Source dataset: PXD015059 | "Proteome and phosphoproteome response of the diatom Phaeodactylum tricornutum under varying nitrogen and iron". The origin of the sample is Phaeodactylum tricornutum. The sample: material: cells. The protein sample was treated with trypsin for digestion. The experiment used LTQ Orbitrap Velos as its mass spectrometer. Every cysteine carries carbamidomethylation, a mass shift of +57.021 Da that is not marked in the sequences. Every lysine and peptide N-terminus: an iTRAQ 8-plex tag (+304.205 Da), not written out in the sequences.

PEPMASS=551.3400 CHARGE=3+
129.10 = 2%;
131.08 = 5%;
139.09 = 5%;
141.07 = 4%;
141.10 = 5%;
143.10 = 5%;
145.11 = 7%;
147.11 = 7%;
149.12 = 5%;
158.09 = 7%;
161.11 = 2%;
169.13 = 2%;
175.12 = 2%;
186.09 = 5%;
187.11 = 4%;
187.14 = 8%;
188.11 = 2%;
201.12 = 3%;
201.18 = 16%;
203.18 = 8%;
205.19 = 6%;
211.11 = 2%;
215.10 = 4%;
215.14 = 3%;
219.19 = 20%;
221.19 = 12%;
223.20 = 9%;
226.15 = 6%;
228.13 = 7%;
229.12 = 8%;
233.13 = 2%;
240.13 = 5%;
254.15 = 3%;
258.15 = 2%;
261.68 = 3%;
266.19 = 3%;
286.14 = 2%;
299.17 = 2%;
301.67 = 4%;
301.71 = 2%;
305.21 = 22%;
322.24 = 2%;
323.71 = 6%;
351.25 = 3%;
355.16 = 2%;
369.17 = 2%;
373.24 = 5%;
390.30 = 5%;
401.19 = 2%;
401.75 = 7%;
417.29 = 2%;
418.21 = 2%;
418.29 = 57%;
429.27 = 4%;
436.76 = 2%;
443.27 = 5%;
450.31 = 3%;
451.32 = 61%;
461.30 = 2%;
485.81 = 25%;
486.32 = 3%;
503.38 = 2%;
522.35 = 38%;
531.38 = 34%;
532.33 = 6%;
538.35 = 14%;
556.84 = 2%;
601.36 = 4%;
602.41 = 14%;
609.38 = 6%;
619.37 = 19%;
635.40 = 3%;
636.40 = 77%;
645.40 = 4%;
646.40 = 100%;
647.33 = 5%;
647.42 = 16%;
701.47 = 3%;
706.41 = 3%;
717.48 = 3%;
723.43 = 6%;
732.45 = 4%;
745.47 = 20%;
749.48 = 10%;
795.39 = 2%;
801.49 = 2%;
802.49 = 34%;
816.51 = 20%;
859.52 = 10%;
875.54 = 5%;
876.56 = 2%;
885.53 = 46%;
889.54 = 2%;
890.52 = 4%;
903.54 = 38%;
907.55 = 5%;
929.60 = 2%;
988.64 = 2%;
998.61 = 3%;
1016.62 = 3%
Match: LIDVGTINAK
ID confidence: secure, 99%
Formula: C60[13C]14H130N18[15N]2O21
Calculated monoisotopic mass: 1651.0130 Da
Bonds covered: 9 of 9
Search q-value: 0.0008
Source protein: NADH dehydrogenase subunit 7 (nad7, F1DGM8)
Residues: 207-216
Organism: Phaeodactylum tricornutum
Neutral mass: 1650.998 Da
Order not fixed by the main ion series: none
What each peak is: 646.40 [b3]; 636.40 [y3]; 451.32 [y1]; 418.29 [b1]; 885.53 [b6-H2O]; 903.54 [b6]; 522.35 [y2]; 531.38 [b2]; 802.49 [b5]; 305.21 [intact tag]; 745.47 [b4]; 619.37 [y3-NH3]; 749.48 [y4]; 187.14 [int. TI-CO]; 229.12 [int. ID]; 158.09 [int. NA-CO]; 228.13 [int. IN]; 390.30 [a1]; 907.55 [y6]; 875.54 [a6]; 186.09 [int. NA]; 240.13 [int. VGT-H2O]; 215.10 [int. DV]; 732.45 [y4-NH3]; 890.52 [y6-NH3]; 187.11 [int. DV-CO]; 201.12 [int. ID-CO]; 1016.62 [b7]; 215.14 [int. TI]; 717.48 [a4]; 998.61 [b7-H2O]; 261.68 [y2++]; 258.15 [int. VGT]; 503.38 [a2]; 889.54 [y6-H2O]